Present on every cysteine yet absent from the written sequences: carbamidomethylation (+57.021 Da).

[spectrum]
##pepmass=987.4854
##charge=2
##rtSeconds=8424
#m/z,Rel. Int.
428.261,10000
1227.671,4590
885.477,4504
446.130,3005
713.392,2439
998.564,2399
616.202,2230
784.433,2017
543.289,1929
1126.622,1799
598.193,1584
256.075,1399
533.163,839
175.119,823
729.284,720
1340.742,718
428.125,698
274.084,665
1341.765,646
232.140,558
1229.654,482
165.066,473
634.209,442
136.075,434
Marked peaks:
* 175.12 = y(1)
* 232.14 = y(2)
* 428.26 = y(4)
* 543.29 = y(5)
* 713.39 = y(7)
* 784.43 = y(8)
* 885.48 = y(9)
* 998.56 = y(10)
* 1126.62 = y(11)
* 1227.67 = y(12)
* 1340.74 = y(13)
* 274.08 = b(2)
* 446.13 = b(4)
* 533.16 = b(5)
* 634.21 = b(6)
* 256.08 = b(2)-H2O
* 428.13 = b(4)-H2O
* 616.20 = b(6)-H2O
* 729.28 = b(7)-H2O
Best hit: [Acetyl]-ACGDSTLTQITAGLDPVGR
Match probability: 85%
Monoisotopic mass: 1972.9524 Da
Bond coverage: 14 of 18
Species: Mus musculus

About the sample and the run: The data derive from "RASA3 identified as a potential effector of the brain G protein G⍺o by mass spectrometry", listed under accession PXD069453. The sample is from Mus musculus. The sample: material: whole brain lysate immunoprecipitate; treatment: anti-Gαo IP, GDP; dose: 100 µM nucleotide; extract: gel plug in-gel tryptic digest. Cleaved with trypsin. Instrument for these spectra: Q Exactive Plus.